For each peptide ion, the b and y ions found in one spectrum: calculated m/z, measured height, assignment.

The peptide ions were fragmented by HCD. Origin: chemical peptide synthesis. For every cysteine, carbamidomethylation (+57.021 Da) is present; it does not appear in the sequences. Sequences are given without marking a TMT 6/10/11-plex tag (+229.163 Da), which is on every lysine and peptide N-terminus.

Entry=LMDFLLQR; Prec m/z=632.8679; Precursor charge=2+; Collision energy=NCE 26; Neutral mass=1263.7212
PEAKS
	[1090.617] 22 [b7]
	[962.558] 23 [b6]
	[922.482] 19 [y7]
	[849.474] 25 [b5]
	[791.441] 6 [y6]
	[736.390] 11 [b4]
	[676.414] 100 [y5]
	[589.322] 94 [b3]
	[529.346] 2 [y4]
	[474.295] 6 [b2]
	[416.262] 3 [y3]
	[343.254] 15 [b1]
	[303.178] 3 [y2]
	[175.119] 26 [y1]

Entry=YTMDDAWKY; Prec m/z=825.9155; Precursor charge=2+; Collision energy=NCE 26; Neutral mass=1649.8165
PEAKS
	[1258.598] 38 [y8]
	[1157.550] 16 [y7]
	[1112.492] 15 [b7]
	[1026.509] 19 [y6]
	[926.413] 19 [b6]
	[911.482] 61 [y5]
	[855.376] 100 [b5]
	[796.456] 92 [y4]
	[740.349] 58 [b4]
	[735.379] 99 [b8(2+)]
	[725.418] 17 [y3]
	[625.322] 12 [b3]
	[539.339] 26 [y2]
	[494.281] 15 [b2]
	[393.234] 36 [b1]

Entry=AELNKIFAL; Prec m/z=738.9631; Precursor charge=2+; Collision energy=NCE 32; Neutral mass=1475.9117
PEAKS
	[1176.719] 6 [y8]
	[1127.719] 1 [b6]
	[1047.676] 8 [y7]
	[1014.635] 2 [b5]
	[934.592] 6 [y6]
	[820.549] 4 [y5]
	[673.416] 94 [b8(2+)]
	[657.377] 6 [b4]
	[637.897] 100 [b7(2+)]
	[564.363] 84 [b6(2+)]
	[543.334] 9 [b3]
	[507.821] 37 [b5(2+)]
	[430.250] 20 [b2]
	[301.207] 15 [b1]
	[203.139] 1 [y2]

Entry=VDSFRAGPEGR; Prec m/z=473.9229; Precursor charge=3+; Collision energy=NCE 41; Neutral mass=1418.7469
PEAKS
	[1091.523] 2 [y10]
	[889.464] 3 [y8]
	[678.366] 19 [b4]
	[623.325] 8 [b10(2+)]
	[594.814] 11 [b9(2+)]
	[586.294] 79 [y6]
	[546.265] 8 [y10(2+)]
	[531.298] 73 [b3]
	[530.293] 6 [b8(2+)]
	[515.257] 62 [y5]
	[488.752] 59 [y9(2+)]
	[481.766] 40 [b7(2+)]
	[458.236] 26 [y4]
	[453.256] 4 [b6(2+)]
	[444.266] 96 [b2]
	[417.737] 20 [b5(2+)]
	[371.701] 4 [y7(2+)]
	[361.183] 14 [y3]
	[329.239] 23 [b1]
	[258.132] 4 [y5(2+)]
	[232.140] 100 [y2]
	[229.622] 12 [y4(2+)]
	[175.119] 51 [y1]

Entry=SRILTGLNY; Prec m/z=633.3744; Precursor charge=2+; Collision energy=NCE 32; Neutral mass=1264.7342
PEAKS
	[1084.668] 13 [b8]
	[970.625] 27 [b7]
	[949.547] 2 [y8]
	[857.541] 16 [b6]
	[800.519] 3 [b5]
	[793.445] 1 [y7]
	[699.471] 5 [b4]
	[586.387] 2 [b3]
	[567.277] 2 [y5]
	[542.837] 100 [b8(2+)]
	[485.816] 27 [b7(2+)]
	[473.303] 3 [b2]
	[429.274] 11 [b6(2+)]
	[400.763] 4 [b5(2+)]
	[350.239] 3 [b4(2+)]
	[317.202] 2 [b1]
	[296.124] 18 [y2]
	[182.081] 11 [y1]

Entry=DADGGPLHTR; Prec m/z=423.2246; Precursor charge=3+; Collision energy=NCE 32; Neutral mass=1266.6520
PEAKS
	[855.441] 8 [b7]
	[852.432] 1 [y8]
	[742.357] 4 [b6]
	[737.405] 6 [y7]
	[680.384] 4 [y6]
	[645.304] 100 [b5]
	[623.362] 19 [y5]
	[588.283] 23 [b4]
	[531.261] 39 [b3]
	[526.310] 38 [y4]
	[416.234] 14 [b2]
	[413.226] 58 [y3]
	[369.206] 6 [y7(2+)]
	[345.197] 7 [b1]
	[340.696] 5 [y6(2+)]
	[312.185] 15 [y5(2+)]
	[276.167] 16 [y2]
	[263.658] 1 [y4(2+)]
	[207.116] 10 [y3(2+)]
	[175.119] 21 [y1]